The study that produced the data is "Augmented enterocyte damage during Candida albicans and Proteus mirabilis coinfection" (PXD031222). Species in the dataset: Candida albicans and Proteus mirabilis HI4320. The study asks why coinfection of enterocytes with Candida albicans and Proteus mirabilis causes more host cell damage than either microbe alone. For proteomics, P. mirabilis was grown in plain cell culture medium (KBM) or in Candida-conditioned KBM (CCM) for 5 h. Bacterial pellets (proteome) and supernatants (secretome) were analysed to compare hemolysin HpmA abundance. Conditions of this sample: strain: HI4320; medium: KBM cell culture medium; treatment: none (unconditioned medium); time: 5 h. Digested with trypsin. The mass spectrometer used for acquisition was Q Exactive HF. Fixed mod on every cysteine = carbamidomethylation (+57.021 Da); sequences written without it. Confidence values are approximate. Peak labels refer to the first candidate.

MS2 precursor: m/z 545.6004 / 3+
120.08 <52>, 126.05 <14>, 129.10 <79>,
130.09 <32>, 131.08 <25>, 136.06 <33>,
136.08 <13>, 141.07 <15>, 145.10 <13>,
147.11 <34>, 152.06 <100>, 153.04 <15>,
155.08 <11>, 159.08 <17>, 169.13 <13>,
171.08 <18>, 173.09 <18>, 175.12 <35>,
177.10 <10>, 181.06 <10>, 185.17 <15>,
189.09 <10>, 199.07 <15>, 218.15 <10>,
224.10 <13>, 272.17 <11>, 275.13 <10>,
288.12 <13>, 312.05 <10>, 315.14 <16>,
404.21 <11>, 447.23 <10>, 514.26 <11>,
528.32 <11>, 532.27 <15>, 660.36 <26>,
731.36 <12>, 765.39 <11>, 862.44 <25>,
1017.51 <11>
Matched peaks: 147.11 = y1 | 218.15 = y2 | 145.10 = y3^2+ | 404.21 = y4 | 532.27 = y5 | 660.36 = y6 | 1017.51 = y9 | 288.12 = b3 | 129.10 = y1-18 | 130.09 = y1-17 | 514.26 = y5-18 | 199.07 = b2-18 | 189.09 = a2
Sequence: ESASATADELKQDAAK
Estimated confidence: very strong, 99%
Other candidates: none found
Mods: none
Elemental formula: C66H111N19O29
Theoretical neutral mass: 1633.7795 Da
Error: -0.1 ppm
Intensity explained: 34%
Bond coverage: 8 of 15
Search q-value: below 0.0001
Protein's organism: Proteus mirabilis